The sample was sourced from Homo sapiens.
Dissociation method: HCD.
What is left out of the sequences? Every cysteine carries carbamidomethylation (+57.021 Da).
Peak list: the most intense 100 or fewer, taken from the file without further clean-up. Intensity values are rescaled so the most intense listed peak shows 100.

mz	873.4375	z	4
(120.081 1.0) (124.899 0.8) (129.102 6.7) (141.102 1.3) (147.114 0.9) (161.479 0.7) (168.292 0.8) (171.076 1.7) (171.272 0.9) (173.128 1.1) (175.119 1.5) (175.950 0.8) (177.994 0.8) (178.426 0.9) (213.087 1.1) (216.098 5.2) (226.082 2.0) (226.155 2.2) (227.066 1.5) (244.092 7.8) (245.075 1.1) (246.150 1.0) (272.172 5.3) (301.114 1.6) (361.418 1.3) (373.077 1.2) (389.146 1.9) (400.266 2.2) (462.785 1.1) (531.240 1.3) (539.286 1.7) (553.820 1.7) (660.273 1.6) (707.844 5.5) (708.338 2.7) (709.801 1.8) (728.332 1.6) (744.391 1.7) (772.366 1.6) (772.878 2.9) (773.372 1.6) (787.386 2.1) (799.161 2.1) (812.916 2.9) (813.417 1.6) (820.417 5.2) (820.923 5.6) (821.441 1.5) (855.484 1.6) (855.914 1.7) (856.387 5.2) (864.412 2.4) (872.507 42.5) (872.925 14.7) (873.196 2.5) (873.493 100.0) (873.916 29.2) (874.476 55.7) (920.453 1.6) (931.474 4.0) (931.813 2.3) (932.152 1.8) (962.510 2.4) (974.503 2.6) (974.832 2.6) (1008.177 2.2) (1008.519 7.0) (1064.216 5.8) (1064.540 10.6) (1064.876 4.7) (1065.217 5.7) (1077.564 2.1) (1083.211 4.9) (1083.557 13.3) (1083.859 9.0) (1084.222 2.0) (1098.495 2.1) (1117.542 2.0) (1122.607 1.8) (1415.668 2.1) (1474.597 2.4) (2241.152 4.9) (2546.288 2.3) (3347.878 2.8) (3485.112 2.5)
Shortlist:
1. NEGPATESEAPLKEDGLLPKPLSSGGEEEEKPR [highly likely]
PTMs: none
Calculated monoisotopic mass: 3489.7111 Da
Mass error: +2.8 ppm
Share of listed intensity explained: 17%
Cleavages seen: 11 of 32
Protein match: Cell cycle and apoptosis regulator protein 2 (CCAR2, Q8N163)
Protein's organism: Homo sapiens
Observed mass: 3489.721 Da
Peak identities:
175.119: y1
216.098: a2
226.082: b2-H2O
227.066: b2-NH3
244.092: b2
272.172: y2
301.114: b3
400.266: y3
707.844: y13++
787.386: y6
820.417: y15++
820.923: y15++ isotope
931.474: y26+++
931.813: y26+++ isotope
932.152: y26+++ 2nd isotope
974.503: y27+++
974.832: y27+++ isotope
1008.177: y28+++
1008.519: y28+++ isotope
1064.216: y30+++
1083.211: y31+++